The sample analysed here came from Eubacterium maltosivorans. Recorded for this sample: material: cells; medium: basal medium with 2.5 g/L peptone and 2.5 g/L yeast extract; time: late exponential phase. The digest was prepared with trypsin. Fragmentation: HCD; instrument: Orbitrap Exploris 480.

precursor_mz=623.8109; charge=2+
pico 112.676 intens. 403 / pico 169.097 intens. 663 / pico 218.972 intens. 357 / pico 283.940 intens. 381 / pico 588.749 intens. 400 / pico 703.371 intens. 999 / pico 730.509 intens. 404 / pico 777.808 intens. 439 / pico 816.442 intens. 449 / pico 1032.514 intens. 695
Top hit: VDSEIVENDVK 90%
Molecular formula: C52H87N13O22
Calculated mass: 1245.6089 Da
Explained intensity: 41%
Cleavages seen: 3 of 10
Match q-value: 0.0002
Protein: Putative selenate reductase subunit YgfK (ygfK, A0A2A5TG48)
Protein positions: 588-598
Measured neutral mass: 1245.607 Da
Order not shown by the fragments: V1-D2, S3-E4, V6-K11
Matched peaks:
mz,ion
703.37,y6
816.44,y7
1032.51,y9